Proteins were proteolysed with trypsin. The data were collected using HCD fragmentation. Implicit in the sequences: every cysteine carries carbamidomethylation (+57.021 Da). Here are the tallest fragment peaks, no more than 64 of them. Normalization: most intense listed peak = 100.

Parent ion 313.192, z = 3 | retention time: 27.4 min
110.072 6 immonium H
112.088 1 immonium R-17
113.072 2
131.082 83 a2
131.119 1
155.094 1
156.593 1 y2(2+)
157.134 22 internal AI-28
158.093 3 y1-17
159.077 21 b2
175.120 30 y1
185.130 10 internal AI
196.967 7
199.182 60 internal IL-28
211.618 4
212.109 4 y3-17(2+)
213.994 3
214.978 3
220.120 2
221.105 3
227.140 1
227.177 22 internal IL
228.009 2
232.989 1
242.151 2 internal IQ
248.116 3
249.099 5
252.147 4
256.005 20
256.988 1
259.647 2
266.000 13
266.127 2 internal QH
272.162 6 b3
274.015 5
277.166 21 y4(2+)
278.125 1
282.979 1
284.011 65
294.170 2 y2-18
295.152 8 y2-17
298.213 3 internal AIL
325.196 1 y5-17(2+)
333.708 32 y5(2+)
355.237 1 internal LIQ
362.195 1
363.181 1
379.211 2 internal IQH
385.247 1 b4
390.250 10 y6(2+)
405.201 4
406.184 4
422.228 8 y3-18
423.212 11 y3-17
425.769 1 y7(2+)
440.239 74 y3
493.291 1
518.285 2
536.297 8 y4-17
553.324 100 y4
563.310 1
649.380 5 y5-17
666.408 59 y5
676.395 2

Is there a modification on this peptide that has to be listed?
None.

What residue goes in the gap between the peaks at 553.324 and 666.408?
The spacing of 113.084 matches leucine or isoleucine (L/I), whose residue mass is 113.084.

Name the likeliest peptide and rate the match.
1. SAILIQHR (prob. 99%)

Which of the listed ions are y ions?
y1, y2, y3, y4, y5, y6 and y7.